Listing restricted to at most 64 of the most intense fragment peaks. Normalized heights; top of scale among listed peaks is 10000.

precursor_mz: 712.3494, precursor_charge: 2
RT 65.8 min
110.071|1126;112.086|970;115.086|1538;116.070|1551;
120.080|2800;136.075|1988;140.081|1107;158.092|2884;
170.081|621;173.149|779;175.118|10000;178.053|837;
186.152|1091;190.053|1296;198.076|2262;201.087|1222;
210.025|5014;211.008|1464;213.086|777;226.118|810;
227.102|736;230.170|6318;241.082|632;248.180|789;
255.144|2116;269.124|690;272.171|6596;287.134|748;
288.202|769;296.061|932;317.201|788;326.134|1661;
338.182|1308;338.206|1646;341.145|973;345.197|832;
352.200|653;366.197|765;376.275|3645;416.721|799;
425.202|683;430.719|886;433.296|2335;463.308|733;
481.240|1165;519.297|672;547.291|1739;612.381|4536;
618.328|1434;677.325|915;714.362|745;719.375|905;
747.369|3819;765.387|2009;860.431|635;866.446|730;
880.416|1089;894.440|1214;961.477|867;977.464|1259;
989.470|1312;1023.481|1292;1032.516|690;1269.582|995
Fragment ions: y1 (175.118), y2 (272.171), y5 (677.325), b1 (317.201), b3 (547.291), b4 (618.328), b5 (747.369), b6 (894.440), b7 (1023.481), y1-NH3 (158.092), y2-NH3 (255.144), a3 (519.297), a5 (719.375), a6 (866.446), immonium R-NH3 (112.086), immonium F (120.080), cleaved tag (230.170)
Proposed sequence: (tmt)-STEAEFEEPR (prob. 99%)
Mods: a TMT 6/10/11-plex tag on the N-terminus
Calculated mass: 1422.6830 Da
Mass error: +0.9 ppm
Matched intensity: 43%
Source protein: Alpha-2-macroglobulin receptor-associated protein (LRPAP1, P30533)
Neutral mass: 1422.684 Da

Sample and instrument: Sample organism: Homo sapiens. Conditions of this sample: strain: KKU-055; material: biliary tract cancer cells; extract: whole proteome. Proteins were subjected to digestion with trypsin. The experiment used Q Exactive as its mass spectrometer.